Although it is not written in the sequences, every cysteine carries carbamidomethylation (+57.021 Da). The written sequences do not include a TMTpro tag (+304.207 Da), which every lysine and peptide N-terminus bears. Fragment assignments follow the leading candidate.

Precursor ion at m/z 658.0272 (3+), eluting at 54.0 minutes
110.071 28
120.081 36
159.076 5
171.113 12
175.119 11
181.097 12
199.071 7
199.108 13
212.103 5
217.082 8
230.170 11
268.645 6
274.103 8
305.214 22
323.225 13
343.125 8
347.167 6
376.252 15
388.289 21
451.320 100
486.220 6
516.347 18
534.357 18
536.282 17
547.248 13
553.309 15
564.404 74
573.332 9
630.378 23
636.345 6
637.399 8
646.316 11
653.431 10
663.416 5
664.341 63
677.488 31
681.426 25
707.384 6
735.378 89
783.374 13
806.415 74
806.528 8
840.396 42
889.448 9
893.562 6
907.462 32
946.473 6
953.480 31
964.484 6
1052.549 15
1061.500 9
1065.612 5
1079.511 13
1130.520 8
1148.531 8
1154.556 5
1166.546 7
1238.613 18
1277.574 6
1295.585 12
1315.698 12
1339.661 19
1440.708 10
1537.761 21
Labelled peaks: 451.320 = y1+ +K, 564.404 = y2+ +L, 677.488 = y3+ +L, 806.528 = y4+ +E, 893.562 = y5+ +S, 1065.612 = y7+ +GD, 376.252 = b1+ +A, 536.282 = b2+ +C, 664.341 = b3+ +Q, 735.378 = b4+ +A, 806.415 = b5+ +A, 907.462 = b6+ +T, 964.484 = b7+ +G, 1079.511 = b8+ +D, 1166.546 = b9+ +S, 1295.585 = b10+ +E, 889.448 = b6-H2O+, 946.473 = b7-H2O+, 1061.500 = b8-H2O+, 1148.531 = b9-H2O+, 1277.574 = b10-H2O+, 636.345 = a3+, 707.384 = a4+, 159.076 = TG internal, 199.071 = SE-H2O internal, 217.082 = SE internal, 274.103 = TGD internal, 305.214 = intact tag
Sequences that fit:
1. ACQAATGDSELLK: 99%
Modified residues: only the fixed ones | Formula: C71[13C]14H144N18[15N]4O28S | Calculated mass: 1971.0592 Da | Matched intensity: 55% | Cleavages seen: 12 of 12 | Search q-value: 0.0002 | Measured neutral mass: 1971.060 Da

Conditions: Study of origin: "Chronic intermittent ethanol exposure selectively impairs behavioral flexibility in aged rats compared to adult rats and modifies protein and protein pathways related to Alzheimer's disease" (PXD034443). Species sampled: Rattus norvegicus. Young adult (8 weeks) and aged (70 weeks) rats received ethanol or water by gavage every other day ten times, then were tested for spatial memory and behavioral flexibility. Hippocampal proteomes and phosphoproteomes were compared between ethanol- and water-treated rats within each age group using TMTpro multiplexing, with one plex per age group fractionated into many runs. Sample details: material: hippocampus; time: young adult (8 weeks old at start); tmt mix: ethanol gavage and water gavage rats; fraction: 21. The peptides result from digestion with trypsin. Data were collected on Q Exactive HF.